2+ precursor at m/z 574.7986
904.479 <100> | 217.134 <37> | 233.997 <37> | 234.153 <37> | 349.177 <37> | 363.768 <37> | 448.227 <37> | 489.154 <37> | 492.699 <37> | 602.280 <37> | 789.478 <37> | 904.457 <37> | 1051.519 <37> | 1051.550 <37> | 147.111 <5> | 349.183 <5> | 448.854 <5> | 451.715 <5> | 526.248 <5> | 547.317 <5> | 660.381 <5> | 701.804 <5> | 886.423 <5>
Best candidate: PFDELVVDSK
Reliability: high, 99%
PTMs: none | Chemical formula: C52H81N11O18 | Error: +5.7 ppm | Share of listed intensity explained: 45% | Backbone bonds with an ion: 8 of 9 | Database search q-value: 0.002 | Protein's organism: Lolium multiflorum | Precursor neutral mass: 1147.583 Da | Order not fixed by the main ion series: D3-E4
Fragment annotation:
904.479 <100> "unknown" | 217.134 <37> "a2" | 233.997 <37> "unknown" | 234.153 <37> "y2" | 349.177 <37> "y3" | 363.768 <37> "unknown" | 448.227 <37> "y4" | 489.154 <37> "unknown" | 492.699 <37> "unknown" | 602.280 <37> "b5" | 789.478 <37> "unknown" | 904.457 <37> "y8" | 1051.519 <37> "y9" | 1051.550 <37> "unknown" | 147.111 <5> "y1" | 349.183 <5> "unknown" | 448.854 <5> "unknown" | 451.715 <5> "unknown" | 526.248 <5> "y9 2+" | 547.317 <5> "y5" | 660.381 <5> "y6" | 701.804 <5> "unknown" | 886.423 <5> "y8-H2O"

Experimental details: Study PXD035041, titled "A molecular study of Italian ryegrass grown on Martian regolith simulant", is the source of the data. Biological source: Lolium multiflorum. Italian ryegrass (Lolium multiflorum) was grown for 14 days on normal soil or on a Martian regolith simulant (MMS-1) to study molecular responses. Leaf and root proteomes were profiled in three biological replicates per condition, alongside gene expression, microscopy and soil analyses. Sample conditions: material: root. The proteins underwent trypsin digestion. MS instrument: TripleTOF 6600.